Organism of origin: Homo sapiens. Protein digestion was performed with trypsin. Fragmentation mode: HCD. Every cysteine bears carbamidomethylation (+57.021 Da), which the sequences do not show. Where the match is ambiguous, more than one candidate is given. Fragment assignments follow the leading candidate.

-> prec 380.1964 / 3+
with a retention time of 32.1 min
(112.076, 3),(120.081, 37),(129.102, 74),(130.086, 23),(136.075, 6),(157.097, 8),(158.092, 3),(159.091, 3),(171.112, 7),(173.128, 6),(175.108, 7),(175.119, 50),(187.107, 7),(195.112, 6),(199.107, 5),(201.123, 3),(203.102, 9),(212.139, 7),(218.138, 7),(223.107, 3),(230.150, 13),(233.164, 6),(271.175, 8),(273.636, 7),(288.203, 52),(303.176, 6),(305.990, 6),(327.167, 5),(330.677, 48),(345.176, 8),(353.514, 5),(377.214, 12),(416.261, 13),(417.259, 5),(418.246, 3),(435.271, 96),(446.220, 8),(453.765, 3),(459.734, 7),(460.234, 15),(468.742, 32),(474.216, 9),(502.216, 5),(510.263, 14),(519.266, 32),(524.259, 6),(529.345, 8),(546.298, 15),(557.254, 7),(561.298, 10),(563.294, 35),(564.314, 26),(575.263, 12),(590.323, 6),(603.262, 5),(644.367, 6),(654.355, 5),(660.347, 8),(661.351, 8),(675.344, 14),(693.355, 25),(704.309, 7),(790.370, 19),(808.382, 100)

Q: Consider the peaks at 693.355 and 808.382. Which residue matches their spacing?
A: The two peaks differ by 115.027; this matches aspartate (D), residue mass 115.027.

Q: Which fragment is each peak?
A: 175.119 (y1+ +R), 288.203 (y2+ +I), 435.271 (y3+ +F), 218.138 (y3++), 564.314 (y4+ +E), 693.355 (y5+ +E), 808.382 (y6+ +D), 468.742 (y7++ +K), 519.266 (y8++ +T), 203.102 (b2+ +TT), 446.220 (b4+ +KD), 575.263 (b5+ +E), 704.309 (b6+ +E), 158.092 (y1-NH3+), 271.175 (y2-NH3+), 417.259 (y3-H2O+), 418.246 (y3-NH3+), 546.298 (y4-H2O+), 675.344 (y5-H2O+), 790.370 (y6-H2O+), 459.734 (y7-H2O++), 460.234 (y7-NH3++), 510.263 (y8-H2O++), 157.097 (b3-H2O++), 557.254 (b5-H2O+), 474.216 (b8-NH3++), 175.108 (a2+), 212.139 (int. TK-H2O), 230.150 (int. TK), 327.167 (int. TKD-H2O), 345.176 (int. TKD), 502.216 (int. KDEE), 120.081 (F immonium)

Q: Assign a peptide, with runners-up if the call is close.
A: TTKDEEFIR
Match confidence: high